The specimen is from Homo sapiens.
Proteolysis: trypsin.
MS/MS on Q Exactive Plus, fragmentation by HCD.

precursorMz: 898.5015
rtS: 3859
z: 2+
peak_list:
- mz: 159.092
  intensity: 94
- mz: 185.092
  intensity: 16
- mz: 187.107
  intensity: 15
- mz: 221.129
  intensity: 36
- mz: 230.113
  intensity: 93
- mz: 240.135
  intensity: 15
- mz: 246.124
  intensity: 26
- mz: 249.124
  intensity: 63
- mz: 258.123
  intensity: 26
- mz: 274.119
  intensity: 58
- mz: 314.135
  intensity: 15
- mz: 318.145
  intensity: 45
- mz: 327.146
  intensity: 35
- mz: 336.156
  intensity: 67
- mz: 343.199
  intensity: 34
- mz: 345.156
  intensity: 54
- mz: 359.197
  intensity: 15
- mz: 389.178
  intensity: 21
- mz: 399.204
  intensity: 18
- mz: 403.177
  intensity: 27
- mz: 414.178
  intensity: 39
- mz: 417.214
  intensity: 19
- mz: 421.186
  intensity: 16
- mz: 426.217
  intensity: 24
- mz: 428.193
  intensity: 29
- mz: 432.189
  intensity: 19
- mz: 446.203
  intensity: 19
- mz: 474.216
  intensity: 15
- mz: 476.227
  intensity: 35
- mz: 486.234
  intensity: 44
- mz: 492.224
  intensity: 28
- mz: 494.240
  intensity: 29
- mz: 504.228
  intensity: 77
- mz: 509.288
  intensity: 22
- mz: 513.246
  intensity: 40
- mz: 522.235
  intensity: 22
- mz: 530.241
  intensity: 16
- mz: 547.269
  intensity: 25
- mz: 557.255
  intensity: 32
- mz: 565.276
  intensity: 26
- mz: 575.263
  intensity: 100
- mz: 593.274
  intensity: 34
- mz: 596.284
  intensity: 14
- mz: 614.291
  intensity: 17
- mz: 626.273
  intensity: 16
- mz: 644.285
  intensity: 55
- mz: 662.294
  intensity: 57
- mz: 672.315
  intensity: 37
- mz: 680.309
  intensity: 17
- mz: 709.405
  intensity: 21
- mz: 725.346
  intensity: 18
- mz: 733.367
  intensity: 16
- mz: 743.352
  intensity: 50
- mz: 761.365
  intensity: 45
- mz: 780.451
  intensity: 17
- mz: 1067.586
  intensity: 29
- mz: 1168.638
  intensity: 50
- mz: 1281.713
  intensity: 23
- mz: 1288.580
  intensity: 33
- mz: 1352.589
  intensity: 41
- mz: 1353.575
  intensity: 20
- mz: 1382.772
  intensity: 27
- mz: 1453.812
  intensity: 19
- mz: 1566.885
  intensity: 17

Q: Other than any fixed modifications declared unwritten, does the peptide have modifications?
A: Yes, a SILAC label on K17.

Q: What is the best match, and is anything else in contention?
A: TQLATLTSSLATVTQEK[Label:2H(4)]
Confidence: 99%

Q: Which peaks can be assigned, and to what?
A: b2 230.113, b3 343.199, y4 509.288, y6 709.405, y7 780.451, y10 1067.586, y11 1168.638, y12 1281.713, y13 1382.772, y14 1453.812, y15 1566.885

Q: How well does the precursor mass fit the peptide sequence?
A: Referenced to the computed m/z of 898.5011, the error is +0.4 ppm.